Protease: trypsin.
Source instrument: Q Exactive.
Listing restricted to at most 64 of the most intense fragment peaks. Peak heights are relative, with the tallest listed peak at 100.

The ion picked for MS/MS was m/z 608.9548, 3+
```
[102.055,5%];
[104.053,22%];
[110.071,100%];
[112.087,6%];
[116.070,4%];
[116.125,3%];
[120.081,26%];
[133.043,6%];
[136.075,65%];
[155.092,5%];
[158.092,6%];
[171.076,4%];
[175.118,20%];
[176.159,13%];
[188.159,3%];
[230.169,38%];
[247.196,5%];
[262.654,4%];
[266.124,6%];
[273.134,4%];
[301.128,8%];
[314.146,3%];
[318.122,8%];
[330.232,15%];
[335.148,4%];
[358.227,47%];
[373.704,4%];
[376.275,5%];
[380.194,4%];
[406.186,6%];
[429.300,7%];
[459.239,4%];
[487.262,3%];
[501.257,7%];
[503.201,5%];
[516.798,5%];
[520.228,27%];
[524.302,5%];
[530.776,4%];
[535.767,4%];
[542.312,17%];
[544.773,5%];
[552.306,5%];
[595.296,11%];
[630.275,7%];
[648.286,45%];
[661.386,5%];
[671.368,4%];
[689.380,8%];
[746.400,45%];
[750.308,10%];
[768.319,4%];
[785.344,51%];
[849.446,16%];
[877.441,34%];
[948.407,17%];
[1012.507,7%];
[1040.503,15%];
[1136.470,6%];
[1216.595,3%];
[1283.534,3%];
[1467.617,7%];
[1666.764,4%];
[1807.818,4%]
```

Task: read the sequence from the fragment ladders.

The precursor m/z of 608.9548 at charge 3+ translates to a neutral mass of 1823.843 Da.

y ladder, starting at 19.018 for water plus a proton, read from the C-terminus:
y1 175.118: +156.100 = R
y2 335.148: +160.030 = C(+57.02)
y3 406.186: +71.038 = A
y4 520.228: +114.042 = N
y5 648.286: +128.058 = Q
y6 785.344: +137.058 = H
y7 948.407: +163.063 = Y
y9 1136.470: +188.063 = a gap consistent with G + M, or S + T
y10 1283.534: +147.064 = F
y12 1467.617: +184.083 = a gap consistent with P + S
Interval from the last y ion to the full peptide (MH+): 357.23 = Q with the terminal +229.16

b ladder (N-terminus first), start = proton (1.007):
b1 358.227: +357.220 = Q with the terminal +229.16
b3 542.312: +184.085 = a gap consistent with P + S
b4 689.380: +147.068 = F
b5 746.400: +57.020 = G
b6 877.441: +131.041 = M
b7 1040.503: +163.062 = Y

Partial sequence: [TMT6plex]-Q[gap 184.085]FGMYHQNAC[Carbamidomethyl]R.

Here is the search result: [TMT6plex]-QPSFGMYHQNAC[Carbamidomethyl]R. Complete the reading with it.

184.085: PS, 184.085 by calculation
The peptide's calculated mass is 1823.840 Da.

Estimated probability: 99%
Peaks accounted for:
m/z 175.12: y1
m/z 335.15: y2
m/z 406.19: y3
m/z 520.23: y4
m/z 648.29: y5
m/z 785.34: y6
m/z 948.41: y7
m/z 1136.47: y9
m/z 1283.53: y10
m/z 1467.62: y12
m/z 358.23: b1
m/z 542.31: b3
m/z 689.38: b4
m/z 746.40: b5
m/z 877.44: b6
m/z 1040.50: b7
m/z 158.09: y1-17
m/z 318.12: y2-17
m/z 503.20: y4-17
m/z 768.32: y6-17
m/z 524.30: b3-18
m/z 671.37: b4-18
m/z 330.23: a1
m/z 661.39: a4
m/z 849.45: a6
m/z 1012.51: a7
m/z 266.12: internal HQ
m/z 273.13: internal YH-28
m/z 301.13: internal YH
m/z 314.15: internal QNA
m/z 104.05: imm. M
m/z 110.07: imm. H
m/z 112.09: imm. R-17
m/z 120.08: imm. F
m/z 133.04: imm. C(cam)
m/z 136.08: imm. Y
m/z 230.17: tag ion